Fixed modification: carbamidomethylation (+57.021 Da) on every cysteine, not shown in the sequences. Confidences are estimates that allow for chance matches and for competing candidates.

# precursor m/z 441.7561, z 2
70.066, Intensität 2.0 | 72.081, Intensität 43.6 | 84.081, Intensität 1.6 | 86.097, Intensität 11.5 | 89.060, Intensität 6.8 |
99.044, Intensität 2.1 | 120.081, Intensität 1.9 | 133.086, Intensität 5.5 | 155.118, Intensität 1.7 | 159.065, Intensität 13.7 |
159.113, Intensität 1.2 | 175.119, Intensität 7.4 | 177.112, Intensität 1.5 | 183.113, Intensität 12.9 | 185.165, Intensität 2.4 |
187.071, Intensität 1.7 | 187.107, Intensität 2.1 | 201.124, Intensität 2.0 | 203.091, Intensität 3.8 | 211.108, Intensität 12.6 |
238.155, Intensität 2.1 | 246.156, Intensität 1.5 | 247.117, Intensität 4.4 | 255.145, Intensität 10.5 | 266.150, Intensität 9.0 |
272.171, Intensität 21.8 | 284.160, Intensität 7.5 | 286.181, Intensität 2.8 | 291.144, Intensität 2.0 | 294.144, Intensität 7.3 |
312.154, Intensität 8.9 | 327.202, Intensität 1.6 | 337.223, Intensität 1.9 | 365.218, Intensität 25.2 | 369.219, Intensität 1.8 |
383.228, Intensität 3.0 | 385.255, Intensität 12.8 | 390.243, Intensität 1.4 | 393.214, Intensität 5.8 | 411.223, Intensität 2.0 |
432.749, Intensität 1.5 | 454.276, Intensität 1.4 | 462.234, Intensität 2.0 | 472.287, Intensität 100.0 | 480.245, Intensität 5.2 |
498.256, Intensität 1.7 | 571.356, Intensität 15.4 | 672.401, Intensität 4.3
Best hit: (+42.01)-APSLSPIR
Probability: 0.85
Lower-ranked matches: (+42.01)-APSLSIPR, probability 0.10
These differ by one swap of neighbours.
Modifications: acetylation on the N-terminus | Formula: C39H67N11O12 | Calculated monoisotopic mass: 881.4971 Da | Mass error: +0.7 ppm | Matched intensity: 46% | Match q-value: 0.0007 | Measured neutral mass: 881.498 Da | Order taken from the database: A1-P2, S3-L4, P6-I7
Peak assignments, assuming the first: 175.119 is y1+; 385.255 is y3+; 472.287 is y4+; 672.401 is y6+; 211.108 is b2+; 411.223 is b4+; 498.256 is b5+; 454.276 is y4-H2O+; 393.214 is b4-H2O+; 480.245 is b5-H2O+; 183.113 is a2+; 383.228 is a4+; 432.749 is precursor-H2O++; 201.124 is int. SL; 70.066 is immonium P; 86.097 is immonium L/I

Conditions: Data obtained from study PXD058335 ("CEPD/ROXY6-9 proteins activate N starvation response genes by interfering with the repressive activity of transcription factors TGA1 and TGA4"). organism=Arabidopsis thaliana. Proteins were cut into peptides with trypsin. These spectra were measured on Q Exactive HF. The software merged each recognised isotope cluster into one peak at charge 1.